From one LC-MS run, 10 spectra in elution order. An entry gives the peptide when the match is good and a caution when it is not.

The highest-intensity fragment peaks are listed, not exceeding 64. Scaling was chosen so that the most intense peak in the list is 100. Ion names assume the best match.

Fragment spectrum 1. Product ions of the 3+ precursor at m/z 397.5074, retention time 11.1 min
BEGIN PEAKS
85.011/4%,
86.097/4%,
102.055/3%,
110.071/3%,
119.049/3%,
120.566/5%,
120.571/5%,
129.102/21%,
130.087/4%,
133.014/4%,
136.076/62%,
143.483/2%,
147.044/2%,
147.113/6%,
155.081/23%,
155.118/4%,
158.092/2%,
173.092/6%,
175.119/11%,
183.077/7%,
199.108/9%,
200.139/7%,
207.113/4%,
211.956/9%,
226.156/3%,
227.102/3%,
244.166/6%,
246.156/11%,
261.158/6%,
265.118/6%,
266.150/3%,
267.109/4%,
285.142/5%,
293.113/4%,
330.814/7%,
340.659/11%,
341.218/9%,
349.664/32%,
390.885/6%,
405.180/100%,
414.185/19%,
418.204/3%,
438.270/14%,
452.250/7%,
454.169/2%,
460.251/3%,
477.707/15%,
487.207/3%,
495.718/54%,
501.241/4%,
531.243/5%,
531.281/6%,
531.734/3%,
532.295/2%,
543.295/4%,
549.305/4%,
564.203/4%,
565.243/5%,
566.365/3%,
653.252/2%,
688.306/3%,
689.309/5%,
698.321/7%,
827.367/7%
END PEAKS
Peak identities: y6-H2O(2+) (405.180), imm. Y (136.076), y7(2+) (495.718), y5(2+) (349.664), y6(2+) (414.185), y2 (246.156), y1 (175.119), y5-H2O(2+) (340.659), y7(3+) (330.814), y5 (698.321), y6 (827.367), b2-H2O (183.077), a2 (173.092), int(YE-CO) (265.118), y4(2+) (285.142), int(YE) (293.113), a1 (102.055), y7-NH3(2+) (487.207), imm. H (110.071), y1-NH3 (158.092)
Proposed peptide: EAYEEH(cam)EAR, 55% / EAYEEHE(cam)AR, 20%
Too few site-determining ions to place the modification firmly.

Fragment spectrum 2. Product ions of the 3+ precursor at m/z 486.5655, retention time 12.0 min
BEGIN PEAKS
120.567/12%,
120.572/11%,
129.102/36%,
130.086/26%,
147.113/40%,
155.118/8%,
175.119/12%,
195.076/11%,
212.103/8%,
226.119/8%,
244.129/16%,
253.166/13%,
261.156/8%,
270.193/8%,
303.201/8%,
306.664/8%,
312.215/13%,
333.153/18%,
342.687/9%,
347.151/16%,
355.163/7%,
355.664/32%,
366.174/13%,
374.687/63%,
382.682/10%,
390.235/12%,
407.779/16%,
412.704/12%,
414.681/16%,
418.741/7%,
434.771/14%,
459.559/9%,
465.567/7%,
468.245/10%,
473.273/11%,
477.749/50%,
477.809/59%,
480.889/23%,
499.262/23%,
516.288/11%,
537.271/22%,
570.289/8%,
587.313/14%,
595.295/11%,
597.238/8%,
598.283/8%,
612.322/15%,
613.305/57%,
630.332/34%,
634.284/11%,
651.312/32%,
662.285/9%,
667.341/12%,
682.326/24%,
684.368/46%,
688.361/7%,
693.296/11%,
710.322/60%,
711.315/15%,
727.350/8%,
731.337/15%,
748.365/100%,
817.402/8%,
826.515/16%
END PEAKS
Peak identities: y7 (748.365), y7(2+) (374.687), b6 (710.322), b5 (613.305), y7-CH4SO (684.368), y1 (147.113), y1-H2O (129.102), b6(2+) (355.664), y6 (651.312), y1-NH3 (130.086), a6 (682.326), p-NH3(3+) (480.889), b4 (499.262), y5 (537.271), y8-NH3(2+) (414.681), int(SGV) (244.129), b6-NH3(2+) (347.151), y7-NH3 (731.337), y6-CH4SO (587.313), y7-NH3(2+) (366.174), b2-NH3 (253.166), y4 (390.235), b6-NH3 (693.296), int(N(-nh3)P) (195.076), y5-CH4SO (473.273), b5-H2O (595.295), y6-NH3 (634.284), y7-CH4SO(2+) (342.687), y3 (303.201), int(PN) (212.103), int(SGV-H2O) (226.119), b2 (270.193)
Proposed peptide: IRNDNN(-nh3)PNM(ox)SGVK, 75%

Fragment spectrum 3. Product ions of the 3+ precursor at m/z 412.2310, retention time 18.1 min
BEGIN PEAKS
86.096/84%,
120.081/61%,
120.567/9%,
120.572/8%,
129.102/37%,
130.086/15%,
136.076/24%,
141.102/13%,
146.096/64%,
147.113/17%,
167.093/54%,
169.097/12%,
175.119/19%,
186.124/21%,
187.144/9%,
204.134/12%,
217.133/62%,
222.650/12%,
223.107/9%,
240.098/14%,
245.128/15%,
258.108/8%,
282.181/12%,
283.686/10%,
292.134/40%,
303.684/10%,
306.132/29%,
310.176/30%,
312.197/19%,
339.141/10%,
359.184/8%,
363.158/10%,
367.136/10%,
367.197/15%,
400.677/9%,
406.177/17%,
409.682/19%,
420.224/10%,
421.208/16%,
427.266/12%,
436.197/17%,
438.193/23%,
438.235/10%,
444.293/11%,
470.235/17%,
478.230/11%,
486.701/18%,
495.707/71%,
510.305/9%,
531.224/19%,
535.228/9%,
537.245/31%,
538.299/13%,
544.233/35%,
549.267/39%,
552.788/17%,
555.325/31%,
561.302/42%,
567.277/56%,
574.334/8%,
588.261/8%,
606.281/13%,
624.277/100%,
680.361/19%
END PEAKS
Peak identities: imm. L/I (86.096), y4 (567.277), y8(2+) (561.302), y4-H2O (549.267), y1-H2O (129.102), b4 (555.325), y2 (310.176), imm. Y (136.076), y5 (680.361), y8-NH3(2+) (552.788), y1 (147.113), y3-NH3 (421.208), y1-NH3 (130.086), b2-H2O(2+) (141.102), b4-NH3 (538.299), b2-NH3 (282.181), b3 (427.266), y3 (438.235), y3-H2O (420.224)
Proposed peptide: IK(cam)QQIEQYK, 65% / (cam)-IKQQIEQYK, 10%
Too few site-determining ions to place the modification firmly.

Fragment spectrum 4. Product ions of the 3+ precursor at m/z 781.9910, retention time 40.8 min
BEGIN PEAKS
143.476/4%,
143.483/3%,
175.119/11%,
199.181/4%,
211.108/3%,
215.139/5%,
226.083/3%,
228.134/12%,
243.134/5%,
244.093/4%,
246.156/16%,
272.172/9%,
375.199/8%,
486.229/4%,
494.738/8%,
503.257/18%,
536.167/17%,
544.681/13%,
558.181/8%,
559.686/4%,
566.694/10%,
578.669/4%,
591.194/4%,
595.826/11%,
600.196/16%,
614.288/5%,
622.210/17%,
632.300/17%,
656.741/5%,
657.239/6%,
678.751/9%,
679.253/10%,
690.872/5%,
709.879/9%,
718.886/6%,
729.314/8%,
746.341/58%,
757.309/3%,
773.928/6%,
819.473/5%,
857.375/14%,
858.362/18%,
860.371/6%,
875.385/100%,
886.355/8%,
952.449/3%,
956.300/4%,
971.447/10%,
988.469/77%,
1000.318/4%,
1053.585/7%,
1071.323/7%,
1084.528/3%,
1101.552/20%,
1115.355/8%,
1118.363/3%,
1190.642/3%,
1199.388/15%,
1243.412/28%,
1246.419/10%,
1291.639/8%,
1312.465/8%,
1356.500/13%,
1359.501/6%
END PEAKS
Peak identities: y7 (875.385), y8 (988.469), y6 (746.341), b10 (1243.412), y9 (1101.552), y7-NH3 (858.362), y4 (503.257), y5 (632.300), y2 (246.156), y7-H2O (857.375), b11 (1356.500), b2 (228.134), y1 (175.119), y8-NH3 (971.447), y8(2+) (494.738), y6-NH3 (729.314), y3 (375.199), b9 (1115.355), y5-H2O (614.288), int(LT) (215.139), int(LE) (243.134), y4-NH3 (486.229), int(DQ) (244.093), b8 (1000.318), y9-NH3 (1084.528), b2-NH3 (211.108)
Proposed peptide: VQLTQM(ox)DDDQLLENEQEAR plus an iron(III) ion in place of three protons (+52.911 Da), site not determined, 90%

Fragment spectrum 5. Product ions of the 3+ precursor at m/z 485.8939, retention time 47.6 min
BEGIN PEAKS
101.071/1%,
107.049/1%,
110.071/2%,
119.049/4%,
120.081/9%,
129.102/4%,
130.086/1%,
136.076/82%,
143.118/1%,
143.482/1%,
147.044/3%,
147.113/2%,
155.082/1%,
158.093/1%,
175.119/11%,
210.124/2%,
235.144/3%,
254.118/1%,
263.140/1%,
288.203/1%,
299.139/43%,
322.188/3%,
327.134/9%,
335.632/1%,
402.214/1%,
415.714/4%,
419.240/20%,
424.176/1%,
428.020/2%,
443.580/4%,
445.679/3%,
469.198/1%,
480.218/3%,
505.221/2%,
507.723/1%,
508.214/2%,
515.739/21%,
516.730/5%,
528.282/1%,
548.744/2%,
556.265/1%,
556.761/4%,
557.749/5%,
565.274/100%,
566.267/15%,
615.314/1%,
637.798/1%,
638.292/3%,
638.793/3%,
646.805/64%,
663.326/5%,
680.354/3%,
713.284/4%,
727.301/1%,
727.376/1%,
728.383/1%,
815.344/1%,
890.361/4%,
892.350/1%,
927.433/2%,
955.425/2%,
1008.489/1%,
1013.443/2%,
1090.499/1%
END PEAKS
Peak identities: y9(2+) (565.274), imm. Y (136.076), y10(2+) (646.805), a2 (299.139), y8(2+) (515.739), y3 (419.240), y1 (175.119), b2 (327.134), imm. F (120.081), y5-NH3 (663.326), b7 (890.361), y9-NH3(2+) (556.761), y5 (680.354), y10-NH3(2+) isotope (638.793), y7(2+) (480.218), int(YV-CO) (235.144), y2 (322.188), y10-NH3(2+) (638.292), y3(2+) (210.124), y8-NH3 (1013.443), y3-NH3 (402.214), imm. Q (101.071), y1-NH3 (158.093), y10-H2O(2+) (637.798), y9-H2O(2+) (556.265), int(YV) (263.140)
Proposed peptide: YYVAQENFPFR with a sodium ion in place of a proton (+21.982 Da); the site is not settled, 90%

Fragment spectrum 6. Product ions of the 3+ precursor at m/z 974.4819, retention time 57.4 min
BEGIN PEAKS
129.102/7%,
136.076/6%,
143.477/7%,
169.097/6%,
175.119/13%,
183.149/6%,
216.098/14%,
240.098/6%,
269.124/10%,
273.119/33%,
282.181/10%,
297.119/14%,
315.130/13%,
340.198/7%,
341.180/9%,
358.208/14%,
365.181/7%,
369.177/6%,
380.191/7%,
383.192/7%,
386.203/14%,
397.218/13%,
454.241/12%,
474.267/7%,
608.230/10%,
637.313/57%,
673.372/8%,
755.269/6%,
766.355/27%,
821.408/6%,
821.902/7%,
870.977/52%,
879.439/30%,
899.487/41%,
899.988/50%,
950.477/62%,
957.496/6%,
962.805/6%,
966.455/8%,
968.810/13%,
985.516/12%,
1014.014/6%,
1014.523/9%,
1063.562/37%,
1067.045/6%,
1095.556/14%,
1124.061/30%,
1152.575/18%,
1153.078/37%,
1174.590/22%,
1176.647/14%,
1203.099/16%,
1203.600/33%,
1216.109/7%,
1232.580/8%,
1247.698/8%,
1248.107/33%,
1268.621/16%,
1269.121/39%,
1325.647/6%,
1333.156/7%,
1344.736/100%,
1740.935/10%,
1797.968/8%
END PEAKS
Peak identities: y12 (1344.736), y8 (950.477), y5 (637.313), y16(2+) isotope (899.988), y16(2+) (899.487), y23(2+) isotope (1269.121), y9 (1063.562), y21(2+) isotope (1153.078), y22(2+) isotope (1203.600), b24-H2O(2+) (1248.107), b3 (273.119), y20(2+) (1124.061), y7 (879.439), y6 (766.355), y21(2+) (1152.575), y22(2+) (1203.099), y23(2+) (1268.621), b4 (386.203), b2 (216.098), a4 (358.208), y19(2+) (1095.556), y10 (1176.647), int(NK(cam)P) (397.218), y1 (175.119), p-NH3(3+) (968.810), int(PGNK(cam)) (454.241), int(PGN) (269.124), int(PAL) (282.181), y18(2+) isotope (1014.523), y16 (1797.968), imm. Y (136.076), int(PA) (169.097), y18(2+) (1014.014), b4-NH3 (369.177)
Proposed peptide: TNGIMTGGYNDPGNK(cam)PALIALEPMYAR, 55% / TNGIMTGGYND(cam)PGNKPALIALEPMYAR, 10%
Too few site-determining ions to place the modification firmly.

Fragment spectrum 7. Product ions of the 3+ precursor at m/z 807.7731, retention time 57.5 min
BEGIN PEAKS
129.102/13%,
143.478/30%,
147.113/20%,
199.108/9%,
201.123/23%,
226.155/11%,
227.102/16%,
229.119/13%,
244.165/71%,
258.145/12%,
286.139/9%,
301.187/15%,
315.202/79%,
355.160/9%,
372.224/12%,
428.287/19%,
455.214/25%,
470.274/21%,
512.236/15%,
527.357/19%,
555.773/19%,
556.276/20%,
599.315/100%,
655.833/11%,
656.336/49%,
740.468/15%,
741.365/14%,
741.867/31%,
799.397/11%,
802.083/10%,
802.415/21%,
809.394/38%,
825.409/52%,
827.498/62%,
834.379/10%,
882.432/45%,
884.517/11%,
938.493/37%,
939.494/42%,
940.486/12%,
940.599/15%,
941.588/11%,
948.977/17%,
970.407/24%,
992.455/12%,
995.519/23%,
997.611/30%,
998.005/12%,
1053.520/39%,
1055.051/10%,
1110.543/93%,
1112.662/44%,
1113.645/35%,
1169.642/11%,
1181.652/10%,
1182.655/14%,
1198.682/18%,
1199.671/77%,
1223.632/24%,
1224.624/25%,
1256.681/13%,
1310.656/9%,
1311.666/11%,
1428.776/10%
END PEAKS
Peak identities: b5 (599.315), b9 (1110.543), y3 (315.202), y2 (244.165), y8 (827.498), b7 (825.409), b8 isotope (939.494), b8 (938.493), y10 (997.611), b10 (1223.632), int(LS) (201.123), b4 (470.274), y1 (147.113), b9(2+) isotope (556.276), y5 (527.357), y4 (428.287), b9(2+) (555.773), y12 (1198.682), int(EP) (227.102), int(PEID(cam)) (512.236), y7 (740.468), b13(2+) (741.365), y1-H2O (129.102), int(GLS) (258.145), b11 isotope (1311.666), y2-H2O (226.155), b11(2+) (655.833), y12-NH3 (1181.652), int(ID(cam)) (286.139), b11 (1310.656), int(EP-CO) (199.108)
Proposed peptide: RAEIEPEID(cam)LSNGLSNVVIAPK, 40% / RAEIEPE(cam)IDLSNGLSNVVIAPK, 15% / RAEIE(cam)PEIDLSNGLSNVVIAPK, 15%
Too few site-determining ions to place the modification firmly.

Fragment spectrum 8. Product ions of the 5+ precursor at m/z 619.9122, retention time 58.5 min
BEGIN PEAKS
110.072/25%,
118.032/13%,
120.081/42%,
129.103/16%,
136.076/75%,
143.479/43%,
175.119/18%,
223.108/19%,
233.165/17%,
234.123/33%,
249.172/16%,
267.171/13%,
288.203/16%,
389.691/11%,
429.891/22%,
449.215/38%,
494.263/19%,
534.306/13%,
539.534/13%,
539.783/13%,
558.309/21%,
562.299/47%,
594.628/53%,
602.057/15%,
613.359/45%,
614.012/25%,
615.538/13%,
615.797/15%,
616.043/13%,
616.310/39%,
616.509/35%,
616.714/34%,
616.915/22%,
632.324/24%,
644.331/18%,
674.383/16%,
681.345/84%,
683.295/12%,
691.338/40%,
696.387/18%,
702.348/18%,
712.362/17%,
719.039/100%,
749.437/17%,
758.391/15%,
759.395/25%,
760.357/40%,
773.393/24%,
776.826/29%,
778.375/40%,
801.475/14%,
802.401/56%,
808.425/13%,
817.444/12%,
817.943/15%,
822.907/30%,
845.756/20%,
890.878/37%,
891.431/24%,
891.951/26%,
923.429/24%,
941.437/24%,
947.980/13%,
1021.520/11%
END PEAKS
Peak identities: y17(3+) (719.039), y16(3+) (681.345), imm. Y (136.076), y19(3+) (802.401), y14(3+) (594.628), b5 (562.299), imm. F (120.081), b7 (778.375), b7-H2O (760.357), b6 (691.338), p-H2O(5+) (616.310), b4 (449.215), p-NH3(5+) (616.509), p-NH3(5+) isotope (616.714), y13(2+) (822.907), imm. H (110.072), b8 (941.437), y15(3+) (632.324), b8-H2O (923.429), y18(3+) (773.393), y14(2+) (891.431), p-NH3(5+) 2nd isotope (616.915), y10(3+) (429.891), y8(2+) (558.309), y7(2+) (494.263), y10(2+) (644.331), y1 (175.119), a2 (249.172), y2 (288.203), y12(2+) (758.391), y15(2+) (947.980), a5 (534.306), y16(2+) (1021.520), b7(2+) (389.691)
Proposed peptide: (+26)-IHGDLESYIFLHELDGDKHRYNELR, 85%
Share of listed intensity explained: 65%

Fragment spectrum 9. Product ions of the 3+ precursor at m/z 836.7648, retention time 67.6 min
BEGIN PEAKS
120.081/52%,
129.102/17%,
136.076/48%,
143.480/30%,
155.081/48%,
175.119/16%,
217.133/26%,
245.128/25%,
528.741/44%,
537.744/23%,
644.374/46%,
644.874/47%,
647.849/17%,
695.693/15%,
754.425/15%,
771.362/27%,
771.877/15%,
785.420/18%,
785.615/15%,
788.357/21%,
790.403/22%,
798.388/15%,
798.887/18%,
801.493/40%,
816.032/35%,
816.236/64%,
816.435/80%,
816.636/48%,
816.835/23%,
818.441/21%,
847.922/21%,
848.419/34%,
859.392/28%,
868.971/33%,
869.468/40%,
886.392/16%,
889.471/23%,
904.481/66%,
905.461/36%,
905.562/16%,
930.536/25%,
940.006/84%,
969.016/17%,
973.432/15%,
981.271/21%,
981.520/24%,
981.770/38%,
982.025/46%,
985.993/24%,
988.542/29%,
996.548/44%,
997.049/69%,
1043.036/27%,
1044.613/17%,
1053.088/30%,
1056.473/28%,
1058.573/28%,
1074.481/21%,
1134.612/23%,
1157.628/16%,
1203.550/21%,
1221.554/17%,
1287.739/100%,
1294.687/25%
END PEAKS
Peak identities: y11 (1287.739), y14-H2O(2+) (816.435), imm. F (120.081), imm. Y (136.076), y11(2+) isotope (644.874), y11(2+) (644.374), b10-H2O(2+) (528.741), y7 (801.493), b10-H2O (1056.473), b8 (859.392), y8 (930.536), b10(2+) (537.744), b7 (788.357), b11-H2O (1203.550), b10 (1074.481), b11 (1221.554), y1-H2O (129.102), b9 (973.432)
Proposed peptide: SHSYLEAANTFPFIEPLVTLMK, 90%
Share of listed intensity explained: 33%

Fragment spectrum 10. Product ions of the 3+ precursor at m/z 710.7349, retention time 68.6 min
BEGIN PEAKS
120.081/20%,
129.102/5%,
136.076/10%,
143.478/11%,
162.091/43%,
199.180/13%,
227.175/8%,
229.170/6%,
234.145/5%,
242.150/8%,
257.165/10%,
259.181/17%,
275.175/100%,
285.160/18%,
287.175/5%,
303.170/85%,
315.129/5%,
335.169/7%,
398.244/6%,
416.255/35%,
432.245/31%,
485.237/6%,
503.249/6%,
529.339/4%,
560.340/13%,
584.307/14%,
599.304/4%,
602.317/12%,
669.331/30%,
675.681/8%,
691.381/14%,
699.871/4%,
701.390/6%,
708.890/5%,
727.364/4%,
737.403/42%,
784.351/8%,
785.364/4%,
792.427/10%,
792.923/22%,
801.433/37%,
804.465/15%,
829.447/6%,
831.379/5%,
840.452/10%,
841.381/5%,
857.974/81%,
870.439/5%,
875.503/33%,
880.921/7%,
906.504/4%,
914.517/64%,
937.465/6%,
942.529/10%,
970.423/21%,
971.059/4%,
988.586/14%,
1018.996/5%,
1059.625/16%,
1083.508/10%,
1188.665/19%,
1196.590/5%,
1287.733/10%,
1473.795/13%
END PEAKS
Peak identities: a2 (275.175), b2 (303.170), y16(2+) (857.974), y17(2+) (914.517), a1 (162.091), y14(2+) (737.403), y15(2+) (801.433), b3 (416.255), y8 (875.503), y4 (432.245), y15-NH3(2+) (792.923), imm. F (120.081), y11 (1188.665), b2-H2O (285.160), y10 (1059.625), y7 (804.465), y9 (988.586), y6 (691.381), int(LI-CO) (199.180), y14 (1473.795), y5 (560.340), b8 (942.529), y15-H2O(2+) (792.427), y12 (1287.733), int(LI) (227.175), int(LQ) (242.150), b3-H2O (398.244), int(QGE) (315.129), y1-H2O (129.102), y2 (234.145), y13(2+) (708.890), b4 (529.339), y18(2+) (971.059)
Proposed peptide: (ac)-FLILQGEVEAIALMKPTSK, 55%

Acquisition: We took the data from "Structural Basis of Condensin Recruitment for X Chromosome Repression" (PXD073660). Sample origin: Caenorhabditis elegans. Sample details: treatment: BS3 cross-linking; dose: 0.5 mM BS3; extract: in-gel trypsin digest of cross-linked bands. Protein cleavage by trypsin. Spectrometer: Orbitrap Ascend.